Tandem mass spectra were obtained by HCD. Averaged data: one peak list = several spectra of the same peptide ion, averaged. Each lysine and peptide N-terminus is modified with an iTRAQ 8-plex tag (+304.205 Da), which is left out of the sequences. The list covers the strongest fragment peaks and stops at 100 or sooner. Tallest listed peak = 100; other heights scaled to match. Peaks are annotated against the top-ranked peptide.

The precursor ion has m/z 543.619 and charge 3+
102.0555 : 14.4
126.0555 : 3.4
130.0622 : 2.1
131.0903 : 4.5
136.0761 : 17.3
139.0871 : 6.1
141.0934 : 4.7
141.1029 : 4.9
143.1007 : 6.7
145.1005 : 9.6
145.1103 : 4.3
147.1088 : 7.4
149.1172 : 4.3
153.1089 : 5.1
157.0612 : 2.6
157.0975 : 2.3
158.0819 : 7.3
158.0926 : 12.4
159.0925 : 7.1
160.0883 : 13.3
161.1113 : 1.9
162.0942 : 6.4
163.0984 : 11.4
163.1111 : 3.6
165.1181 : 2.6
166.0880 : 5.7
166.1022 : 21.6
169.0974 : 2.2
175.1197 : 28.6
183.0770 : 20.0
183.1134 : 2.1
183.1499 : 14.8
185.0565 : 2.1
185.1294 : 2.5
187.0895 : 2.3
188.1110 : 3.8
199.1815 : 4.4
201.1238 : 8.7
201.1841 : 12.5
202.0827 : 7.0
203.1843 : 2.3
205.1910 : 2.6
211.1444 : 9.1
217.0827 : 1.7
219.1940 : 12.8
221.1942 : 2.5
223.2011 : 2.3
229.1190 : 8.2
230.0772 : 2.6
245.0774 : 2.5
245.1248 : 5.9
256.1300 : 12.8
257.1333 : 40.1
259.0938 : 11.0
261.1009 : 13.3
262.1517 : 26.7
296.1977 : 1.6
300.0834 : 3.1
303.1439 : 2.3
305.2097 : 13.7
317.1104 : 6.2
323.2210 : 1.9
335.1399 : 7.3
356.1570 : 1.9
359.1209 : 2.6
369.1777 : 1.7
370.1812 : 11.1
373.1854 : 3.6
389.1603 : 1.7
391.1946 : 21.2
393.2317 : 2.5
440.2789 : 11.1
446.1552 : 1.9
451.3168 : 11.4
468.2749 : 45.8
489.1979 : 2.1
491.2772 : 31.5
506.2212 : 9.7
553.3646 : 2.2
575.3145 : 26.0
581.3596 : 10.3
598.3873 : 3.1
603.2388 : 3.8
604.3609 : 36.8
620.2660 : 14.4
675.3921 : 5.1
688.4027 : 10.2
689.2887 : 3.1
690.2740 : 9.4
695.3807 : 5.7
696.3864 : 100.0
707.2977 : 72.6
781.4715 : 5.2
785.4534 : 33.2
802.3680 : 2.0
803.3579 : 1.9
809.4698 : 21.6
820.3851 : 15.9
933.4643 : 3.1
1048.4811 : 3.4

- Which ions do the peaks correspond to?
  102.0555 [E immonium] | 136.0761 [Y immonium] | 158.0926 [y1-NH3] | 175.1197 [y1] | 183.1134 [internal-IS-H2O] | 201.1238 [internal-IS] | 202.0827 [internal-SN] | 217.0827 [internal-ES] | 229.1190 [internal-LD] | 230.0772 [internal-ND] | 245.0774 [internal-DE] | 245.1248 [y2-NH3] | 262.1517 [y2] | 305.2097 [cleaved tag] | 317.1104 [internal-SND] | 359.1209 [internal-NDE] | 373.1854 [y3-H2O] | 391.1946 [y3] | 440.2789 [a1] | 446.1552 [internal-SNDE] | 468.2749 [b1] | 489.1979 [y4-NH3] | 506.2212 [y4] | 553.3646 [a2] | 581.3596 [b2] | 603.2388 [y5-NH3] | 620.2660 [y5] | 689.2887 [y6-H2O] | 690.2740 [y6-NH3] | 696.3864 [b3] | 707.2977 [y6] | 781.4715 [a4] | 802.3680 [y7-H2O] | 803.3579 [y7-NH3] | 809.4698 [b4] | 820.3851 [y7] | 933.4643 [y8] | 1048.4811 [y9]

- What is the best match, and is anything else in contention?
  YLDLISNDESR
ID confidence: 0.99